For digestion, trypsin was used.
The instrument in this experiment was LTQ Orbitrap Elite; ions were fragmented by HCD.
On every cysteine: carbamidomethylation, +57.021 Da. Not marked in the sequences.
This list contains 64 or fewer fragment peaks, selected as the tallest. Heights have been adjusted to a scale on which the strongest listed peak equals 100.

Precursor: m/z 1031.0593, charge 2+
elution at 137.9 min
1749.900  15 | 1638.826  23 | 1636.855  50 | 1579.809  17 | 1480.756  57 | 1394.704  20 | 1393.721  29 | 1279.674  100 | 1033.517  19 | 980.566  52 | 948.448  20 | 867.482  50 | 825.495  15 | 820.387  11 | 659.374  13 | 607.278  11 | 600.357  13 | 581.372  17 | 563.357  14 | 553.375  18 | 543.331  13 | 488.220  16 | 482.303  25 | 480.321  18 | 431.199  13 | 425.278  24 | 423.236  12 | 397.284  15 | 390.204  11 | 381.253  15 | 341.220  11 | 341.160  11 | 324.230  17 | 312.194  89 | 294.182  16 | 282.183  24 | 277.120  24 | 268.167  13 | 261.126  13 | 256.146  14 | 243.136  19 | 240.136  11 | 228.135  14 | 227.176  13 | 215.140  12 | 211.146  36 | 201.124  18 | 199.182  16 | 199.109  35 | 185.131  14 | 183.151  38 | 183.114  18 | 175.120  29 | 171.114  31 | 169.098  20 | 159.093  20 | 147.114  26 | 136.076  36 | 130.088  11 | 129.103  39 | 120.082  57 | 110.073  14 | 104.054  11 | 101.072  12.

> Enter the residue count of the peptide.
Number of residues: 19.

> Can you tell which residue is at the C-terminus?
Arginine [R].

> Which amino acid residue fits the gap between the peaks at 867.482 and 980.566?
The peaks are 113.084 apart, matching leucine or isoleucine (L/I) with residue mass 113.084.

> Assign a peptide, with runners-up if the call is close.
TPIIGVSNPSDLPAYITFR
Chance of being right: 0.99
Competing matches: none found

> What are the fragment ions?
175.120 -> y1; 423.236 -> y3; 867.482 -> y7; 980.566 -> y8; 1279.674 -> y11; 1393.721 -> y12; 1480.756 -> y13; 1579.809 -> y14; 1636.855 -> y15; 199.109 -> b2; 312.194 -> b3; 425.278 -> b4; 482.303 -> b5; 581.372 -> b6; 294.182 -> b3-H2O; 563.357 -> b6-H2O; 171.114 -> a2; 397.284 -> a4; 553.375 -> a6; 169.098 -> internal PA; 183.151 -> internal PI-CO; 199.182 -> internal II-CO; 211.146 -> internal PI; 215.140 -> internal IT; 227.176 -> internal II; 282.183 -> internal LPA; 324.230 -> internal PII; 381.253 -> internal PIIG; 480.321 -> internal PIIGV; 120.082 -> immonium F; 136.076 -> immonium Y

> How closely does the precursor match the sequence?
The computed m/z is 1031.0544; the error is therefore +4.8 ppm.

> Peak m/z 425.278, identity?
At m/z 425.278 the ion is b4, which denotes the first 4 residues (TPII), charge 1+.